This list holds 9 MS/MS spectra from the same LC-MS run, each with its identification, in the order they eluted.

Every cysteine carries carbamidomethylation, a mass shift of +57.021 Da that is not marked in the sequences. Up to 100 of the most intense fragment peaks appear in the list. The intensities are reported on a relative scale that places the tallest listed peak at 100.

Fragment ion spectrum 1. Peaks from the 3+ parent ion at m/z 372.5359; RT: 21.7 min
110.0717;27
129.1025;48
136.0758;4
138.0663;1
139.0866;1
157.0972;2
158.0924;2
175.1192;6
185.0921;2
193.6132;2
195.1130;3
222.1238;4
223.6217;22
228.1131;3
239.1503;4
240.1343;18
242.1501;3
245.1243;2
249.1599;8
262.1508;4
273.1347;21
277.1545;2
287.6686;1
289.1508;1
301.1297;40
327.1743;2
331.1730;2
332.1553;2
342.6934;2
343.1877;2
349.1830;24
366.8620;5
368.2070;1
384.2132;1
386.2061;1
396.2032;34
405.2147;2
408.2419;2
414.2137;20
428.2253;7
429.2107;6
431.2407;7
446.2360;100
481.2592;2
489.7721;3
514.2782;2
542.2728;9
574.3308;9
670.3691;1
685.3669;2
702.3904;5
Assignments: 175.12: y1 +R, 262.15: y2 +S, 349.18: y3 +S, 446.24: y4 +P, 223.62: y4^2, 574.33: y5 +K, 287.67: y5^2, 702.39: y6 +Q, 408.24: y7^2 +I, 489.77: y8^2 +Y, 301.13: b2 +HY, 414.21: b3 +I, 542.27: b4 +Q, 670.37: b5 +K, 384.21: b6^2 +P, 158.09: y1-17, 245.12: y2-17, 331.17: y3-18, 332.16: y3-17, 428.23: y4-18, 429.21: y4-17, 685.37: y6-17, 342.69: y6-18^2, 343.19: y6-17^2, 481.26: y8-17^2, 396.20: b3-18, 327.17: b5-17^2, 273.13: a2, 514.28: a4, 366.86: prec-17^3, 157.10: int. PS-28, 185.09: int. PS, 242.15: int. IQ, 249.16: int. YI-28, 277.15: int. YI, 405.21: int. YIQ, 110.07: immonium H, 136.08: immonium Y
Proposed peptide: HYIQKPSSR (prob. 99%)
Modifications: none

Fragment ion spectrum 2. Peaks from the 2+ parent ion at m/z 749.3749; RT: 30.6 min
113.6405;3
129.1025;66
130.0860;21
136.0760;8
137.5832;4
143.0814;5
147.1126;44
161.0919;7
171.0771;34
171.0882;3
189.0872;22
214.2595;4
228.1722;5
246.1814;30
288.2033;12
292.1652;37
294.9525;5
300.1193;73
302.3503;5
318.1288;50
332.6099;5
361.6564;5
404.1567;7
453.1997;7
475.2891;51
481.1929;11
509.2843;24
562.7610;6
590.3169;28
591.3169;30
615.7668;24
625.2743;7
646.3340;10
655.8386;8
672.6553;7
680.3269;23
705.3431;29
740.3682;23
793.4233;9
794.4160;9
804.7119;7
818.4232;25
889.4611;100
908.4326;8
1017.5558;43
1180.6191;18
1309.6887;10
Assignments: 147.11: y1 +K, 246.18: y2 +V, 475.29: y4 +TQ, 590.32: y5 +D, 705.34: y6 +D, 818.42: y7 +L, 889.46: y8 +A, 1017.56: y9 +K, 509.28: y9^2, 1180.62: y10 +Y, 189.09: b2 +ST, 318.13: b3 +E, 481.19: b4 +Y, 680.33: b6 +KA, 793.42: b7 +L, 908.43: b8 +D, 562.76: b10^2 +DT, 129.10: y1-18, 130.09: y1-17, 228.17: y2-18, 646.33: y11-18^2, 171.08: b2-18, 300.12: b3-18, 161.09: a2, 453.20: a4, 740.37: prec-18^2, 292.17: int. YK, 136.08: immonium Y
Proposed peptide: STEYKALDDTQVK (prob. 99%)
Modifications: none

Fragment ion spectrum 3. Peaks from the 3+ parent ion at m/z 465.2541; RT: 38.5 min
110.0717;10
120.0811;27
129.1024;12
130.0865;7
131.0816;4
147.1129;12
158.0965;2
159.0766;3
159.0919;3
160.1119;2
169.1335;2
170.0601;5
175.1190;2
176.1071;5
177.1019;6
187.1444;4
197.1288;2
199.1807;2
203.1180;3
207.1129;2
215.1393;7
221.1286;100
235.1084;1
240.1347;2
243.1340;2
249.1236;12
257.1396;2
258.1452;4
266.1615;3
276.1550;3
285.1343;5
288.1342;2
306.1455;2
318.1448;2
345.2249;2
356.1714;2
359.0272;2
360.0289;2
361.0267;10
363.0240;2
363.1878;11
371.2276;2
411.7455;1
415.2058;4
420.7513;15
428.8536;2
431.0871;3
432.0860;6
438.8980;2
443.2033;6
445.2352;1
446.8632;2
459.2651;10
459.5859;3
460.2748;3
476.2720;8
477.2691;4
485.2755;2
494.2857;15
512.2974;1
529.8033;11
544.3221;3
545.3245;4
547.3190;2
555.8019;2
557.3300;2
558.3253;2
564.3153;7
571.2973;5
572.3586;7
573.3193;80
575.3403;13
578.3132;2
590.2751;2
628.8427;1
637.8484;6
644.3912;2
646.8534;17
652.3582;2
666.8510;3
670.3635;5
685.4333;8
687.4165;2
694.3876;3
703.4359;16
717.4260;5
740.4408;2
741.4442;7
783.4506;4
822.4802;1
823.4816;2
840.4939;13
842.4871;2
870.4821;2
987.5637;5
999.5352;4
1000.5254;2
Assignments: 147.11: y1 +K, 276.16: y2 +E, 363.19: y3 +S, 476.27: y4 +L, 575.34: y5 +V, 703.44: y6 +K, 840.49: y7 +H, 420.75: y7^2, 987.56: y8 +F, 494.29: y8^2, 529.80: y9^2 +A, 573.32: y10^2 +S, 646.85: y11^2 +F, 249.12: b2 +TF, 129.10: y1-18, 130.09: y1-17, 258.15: y2-18, 557.33: y5-18, 822.48: y7-18, 411.75: y7-18^2, 485.28: y8-18^2, 564.32: y10-18^2, 637.85: y11-18^2, 318.14: b3-18, 221.13: a2, 131.08: int. SA-28, 159.08: int. SA, 207.11: int. FS-28, 235.11: int. FS, 257.14: int. FH-28, 266.16: int. HK, 285.13: int. FH, 288.13: int. FSA-18, 306.15: int. FSA, 356.17: int. AFH, 443.20: int. SAFH, 512.30: int. FHKV, 110.07: immonium H, 120.08: immonium F
Proposed peptide: TFSAFHKVLSEK (prob. 99%)
Modifications: none

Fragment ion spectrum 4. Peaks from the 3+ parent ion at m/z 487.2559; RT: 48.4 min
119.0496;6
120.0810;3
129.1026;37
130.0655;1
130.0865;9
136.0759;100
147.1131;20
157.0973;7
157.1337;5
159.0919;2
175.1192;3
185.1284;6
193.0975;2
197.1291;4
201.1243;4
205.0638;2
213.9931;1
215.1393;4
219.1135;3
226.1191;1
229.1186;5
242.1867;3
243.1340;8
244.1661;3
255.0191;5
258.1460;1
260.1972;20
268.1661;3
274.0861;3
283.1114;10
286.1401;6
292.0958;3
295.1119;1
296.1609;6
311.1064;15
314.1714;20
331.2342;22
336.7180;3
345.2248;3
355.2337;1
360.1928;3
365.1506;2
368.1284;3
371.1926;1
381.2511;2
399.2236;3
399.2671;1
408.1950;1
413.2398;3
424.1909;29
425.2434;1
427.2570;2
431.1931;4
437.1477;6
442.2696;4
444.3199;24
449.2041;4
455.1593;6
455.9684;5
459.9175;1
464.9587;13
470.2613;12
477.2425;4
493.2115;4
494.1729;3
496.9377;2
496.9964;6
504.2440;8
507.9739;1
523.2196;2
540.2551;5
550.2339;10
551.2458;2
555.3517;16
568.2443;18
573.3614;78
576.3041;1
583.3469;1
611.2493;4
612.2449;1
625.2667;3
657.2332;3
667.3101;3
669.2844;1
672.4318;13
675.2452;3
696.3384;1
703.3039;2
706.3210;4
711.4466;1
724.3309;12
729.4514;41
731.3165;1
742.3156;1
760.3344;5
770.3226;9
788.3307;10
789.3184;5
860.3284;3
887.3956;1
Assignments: 147.11: y1 +K, 260.20: y2 +I, 331.23: y3 +A, 444.32: y4 +L, 573.36: y5 +E, 672.43: y6 +V, 336.72: y6^2, 729.45: y7 +G, 311.11: b2 +M[+15.9949]Y, 424.19: b3 +L, 568.24: b5 +SG, 788.33: b7 +YG, 887.40: b8 +V, 129.10: y1-18, 130.09: y1-17, 242.19: y2-18, 555.35: y5-18, 711.45: y7-18, 360.19: b3-64, 493.21: b4-18, 504.24: b5-64, 550.23: b5-18, 667.31: b6-64, 724.33: b7-64, 770.32: b7-18, 283.11: a2, 760.33: a7, 157.10: int. GV, 157.13: int. LA-28, 185.13: int. LA, 201.12: int. LS, 215.14: int. EL-28, 229.12: int. VE, 243.13: int. EL, 258.15: int. LSG, 286.14: int. GVE, 296.16: int. ELA-18, 314.17: int. ELA, 399.22: int. GVEL, 413.24: int. VELA, 427.26: int. ELAI, 449.20: int. YGVE, 136.08: immonium Y
Proposed peptide: M[+15.9949]YLSGYGVELAIK (prob. 99%)
Modifications: oxidation on M1

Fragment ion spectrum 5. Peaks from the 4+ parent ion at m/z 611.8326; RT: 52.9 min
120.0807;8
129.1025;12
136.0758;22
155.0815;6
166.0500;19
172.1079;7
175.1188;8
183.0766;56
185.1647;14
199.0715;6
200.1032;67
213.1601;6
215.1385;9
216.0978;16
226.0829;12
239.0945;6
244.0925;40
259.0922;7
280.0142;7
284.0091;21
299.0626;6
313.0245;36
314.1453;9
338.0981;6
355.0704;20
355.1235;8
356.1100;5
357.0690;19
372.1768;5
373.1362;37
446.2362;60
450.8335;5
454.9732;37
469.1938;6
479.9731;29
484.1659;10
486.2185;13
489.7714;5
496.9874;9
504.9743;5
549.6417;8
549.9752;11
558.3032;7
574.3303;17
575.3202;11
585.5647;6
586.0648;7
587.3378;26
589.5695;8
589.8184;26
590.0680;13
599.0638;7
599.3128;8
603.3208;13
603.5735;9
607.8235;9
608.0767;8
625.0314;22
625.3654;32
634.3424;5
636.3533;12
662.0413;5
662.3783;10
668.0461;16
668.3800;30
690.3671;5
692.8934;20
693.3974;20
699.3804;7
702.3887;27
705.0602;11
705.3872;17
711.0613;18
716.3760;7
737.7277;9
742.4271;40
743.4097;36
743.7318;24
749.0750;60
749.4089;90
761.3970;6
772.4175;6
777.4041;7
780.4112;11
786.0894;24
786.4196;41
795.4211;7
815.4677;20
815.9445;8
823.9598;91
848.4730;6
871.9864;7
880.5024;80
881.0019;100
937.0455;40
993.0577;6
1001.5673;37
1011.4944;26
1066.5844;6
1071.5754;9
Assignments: 175.12: y1 +R, 446.24: y4 +PSS, 574.33: y5 +K, 702.39: y6 +Q, 815.47: y7 +I, 489.77: y8^2 +Y, 558.30: y9^2 +H, 636.35: y10^2 +R, 692.89: y11^2 +L, 742.43: y12^2 +V, 823.96: y13^2 +Y, 549.64: y13^3, 880.50: y14^2 +L, 587.34: y14^3, 937.05: y15^2 +I, 625.03: y15^3, 1001.57: y16^2 +E, 668.05: y16^3, 711.06: y17^3 +E, 749.08: y18^3 +N, 200.10: b2 +AQ, 314.15: b3 +N, 699.38: b17^3, 871.99: y14-17^2, 993.06: y16-17^2, 183.08: b2-17, 172.11: a2, 185.16: int. VL-28, 213.16: int. VL, 216.10: int. NE-28, 226.08: int. NE-18, 244.09: int. NE, 259.09: int. EE, 355.12: int. NEE-18, 372.18: int. EEI, 373.14: int. NEE, 486.22: int. NEEI, 136.08: immonium Y, 549.98: y13^3 iso1, 625.37: y15^3 iso1, 668.38: y16^3 iso1, 693.40: y11^2 iso1, 749.41: y18^3 iso1, 881.00: y14^2 iso1
Proposed peptide: AQNEEILYVLRHYIQKPSSR (prob. 99%)
Modifications: none

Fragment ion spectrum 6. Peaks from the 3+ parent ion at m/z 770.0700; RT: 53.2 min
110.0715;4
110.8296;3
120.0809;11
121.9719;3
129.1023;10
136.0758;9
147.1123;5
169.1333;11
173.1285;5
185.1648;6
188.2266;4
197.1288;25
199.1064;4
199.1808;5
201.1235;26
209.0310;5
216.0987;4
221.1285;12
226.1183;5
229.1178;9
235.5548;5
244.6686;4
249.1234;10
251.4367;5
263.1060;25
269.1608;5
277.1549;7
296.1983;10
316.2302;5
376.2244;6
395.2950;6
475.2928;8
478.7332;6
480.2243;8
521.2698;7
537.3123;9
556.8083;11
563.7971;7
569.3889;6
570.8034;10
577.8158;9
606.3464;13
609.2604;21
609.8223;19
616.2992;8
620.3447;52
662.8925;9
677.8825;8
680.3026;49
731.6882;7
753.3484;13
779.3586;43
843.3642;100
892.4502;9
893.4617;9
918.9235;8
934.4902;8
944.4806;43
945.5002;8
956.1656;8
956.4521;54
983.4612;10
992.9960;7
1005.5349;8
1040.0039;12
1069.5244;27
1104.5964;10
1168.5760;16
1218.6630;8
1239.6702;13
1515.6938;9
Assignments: 480.22: y4, 609.26: y5 +E, 680.30: y6 +A, 843.36: y7 +Y, 956.45: y8 +L, 478.73: y8^2, 1069.52: y9 +I, 944.48: b8, 521.27: b9^2 +P, 570.80: b10^2 +V, 1239.67: b11 +V, 620.34: b11^2, 616.30: y6-64, 892.45: y8-64, 1005.53: y9-64, 1104.60: y10-64, 169.13: int. PV-28, 197.13: int. PV, 199.11: int. PT, 216.10: int. TN, 277.15: int. LY, 296.20: int. PVV, 120.08: immonium F, 136.08: immonium Y, 893.46: y8-64 iso1
Proposed peptide: FPTNKENLPVVILYAEM[+15.9949]GTR (prob. 90%)
Modifications: oxidation on M17

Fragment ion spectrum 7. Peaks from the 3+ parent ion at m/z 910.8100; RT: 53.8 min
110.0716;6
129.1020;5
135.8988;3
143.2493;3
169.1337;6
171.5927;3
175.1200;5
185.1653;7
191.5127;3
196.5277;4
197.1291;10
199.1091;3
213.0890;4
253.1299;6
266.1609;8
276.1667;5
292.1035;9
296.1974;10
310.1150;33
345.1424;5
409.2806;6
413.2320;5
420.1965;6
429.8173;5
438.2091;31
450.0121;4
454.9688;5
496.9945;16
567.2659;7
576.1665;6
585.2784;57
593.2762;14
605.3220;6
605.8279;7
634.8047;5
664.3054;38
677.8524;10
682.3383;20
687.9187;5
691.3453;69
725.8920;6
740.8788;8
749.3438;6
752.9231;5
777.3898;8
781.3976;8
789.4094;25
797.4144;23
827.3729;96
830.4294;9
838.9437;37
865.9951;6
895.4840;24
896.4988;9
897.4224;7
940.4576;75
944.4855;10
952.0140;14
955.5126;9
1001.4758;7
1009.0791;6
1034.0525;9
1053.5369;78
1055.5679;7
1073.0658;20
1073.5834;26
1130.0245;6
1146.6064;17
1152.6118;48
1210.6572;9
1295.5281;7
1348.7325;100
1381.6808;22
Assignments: 175.12: y1 +R, 276.17: y2 +T, 593.28: y5 +EMG, 664.31: y6 +A, 827.37: y7 +Y, 940.46: y8 +L, 1053.54: y9 +I, 1152.61: y10 +V, 1348.73: y12 +PV, 1073.07: y19^2, 1146.61: y20^2 +F, 1210.66: y21^2 +K, 310.12: b3 +GDH, 438.21: b4 +K, 585.28: b5 +F, 682.34: b6 +P, 897.42: b8 +TN, 634.80: b11^2 +KEN, 1381.68: b12 +L, 691.35: b12^2, 789.41: b14^2 +PV, 838.94: b15^2 +V, 895.48: b16^2 +I, 292.10: b3-18, 420.20: b4-18, 567.27: b5-18, 830.43: b15-17^2, 169.13: int. PV-28, 197.13: int. PV, 199.11: int. PT, 266.16: int. HK, 296.20: int. PVV, 409.28: int. LPVV, 413.23: int. HKF, 110.07: immonium H
Proposed peptide: GDHKFPTNKENLPVVILYAEMGTR with an M+1 precursor (prob. 90%)
Modifications: none

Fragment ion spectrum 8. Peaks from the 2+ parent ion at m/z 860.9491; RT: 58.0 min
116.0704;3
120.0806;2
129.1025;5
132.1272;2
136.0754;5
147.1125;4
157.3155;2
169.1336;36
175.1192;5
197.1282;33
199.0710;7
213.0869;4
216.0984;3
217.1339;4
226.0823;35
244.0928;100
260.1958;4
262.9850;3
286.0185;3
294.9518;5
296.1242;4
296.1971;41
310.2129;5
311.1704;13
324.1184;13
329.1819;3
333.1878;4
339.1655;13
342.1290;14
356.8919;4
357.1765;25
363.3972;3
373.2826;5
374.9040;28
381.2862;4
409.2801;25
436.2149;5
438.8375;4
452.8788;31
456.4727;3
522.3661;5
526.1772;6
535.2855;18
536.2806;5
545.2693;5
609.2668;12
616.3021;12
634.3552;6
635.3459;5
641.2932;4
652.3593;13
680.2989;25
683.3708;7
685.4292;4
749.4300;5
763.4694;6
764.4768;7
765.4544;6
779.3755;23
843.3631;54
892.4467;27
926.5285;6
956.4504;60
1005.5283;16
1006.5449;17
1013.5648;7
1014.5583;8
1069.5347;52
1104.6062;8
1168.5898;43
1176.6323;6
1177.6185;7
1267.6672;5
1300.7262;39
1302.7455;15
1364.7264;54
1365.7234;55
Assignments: 175.12: y1 +R, 333.19: y3 +GT, 609.27: y5 +EM[+15.9949], 680.30: y6 +A, 843.36: y7 +Y, 956.45: y8 +L, 1069.53: y9 +I, 1168.59: y10 +V, 1267.67: y11 +V, 1364.73: y12 +P, 244.09: b2 +EN, 357.18: b3 +L, 652.36: b6 +PVV, 765.45: b7 +I, 545.27: y5-64, 616.30: y6-64, 892.45: y8-64, 1104.61: y10-64, 1300.73: y12-64, 226.08: b2-18, 339.17: b3-18, 436.21: b4-18, 535.29: b5-18, 634.36: b6-18, 635.35: b6-17, 216.10: a2, 329.18: a3, 169.13: int. PV-28, 197.13: int. PV, 296.20: int. PVV, 310.21: int. LPV, 409.28: int. LPVV, 522.37: int. PVVIL, 685.43: int. PVVILY, 136.08: immonium Y, 1365.72: y12 iso1
Proposed peptide: ENLPVVILYAEM[+15.9949]GTR (prob. 99%)
Modifications: oxidation on M12

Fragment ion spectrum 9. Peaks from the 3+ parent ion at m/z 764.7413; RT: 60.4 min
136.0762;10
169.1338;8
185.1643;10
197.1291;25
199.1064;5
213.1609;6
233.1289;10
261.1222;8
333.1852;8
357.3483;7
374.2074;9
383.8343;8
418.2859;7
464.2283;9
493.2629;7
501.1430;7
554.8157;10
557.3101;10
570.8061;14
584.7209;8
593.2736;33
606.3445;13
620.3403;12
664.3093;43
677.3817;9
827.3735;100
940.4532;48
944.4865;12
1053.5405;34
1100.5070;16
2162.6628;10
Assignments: 333.19: y3 +GTR, 464.23: y4 +M, 593.27: y5 +E, 664.31: y6 +A, 827.37: y7 +Y, 940.45: y8 +L, 1053.54: y9 +I, 944.49: b8, 570.81: b10^2 +PV, 620.34: b11^2 +V, 169.13: int. PV-28, 185.16: int. VI-28, 197.13: int. PV, 199.11: int. PT, 213.16: int. VI, 136.08: immonium Y
Proposed peptide: FPTNKENLPVVILYAEMGTR (prob. 90%)
Modifications: none

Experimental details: Sample: Homo sapiens. Proteolytic enzyme: trypsin. Dissociation method: HCD.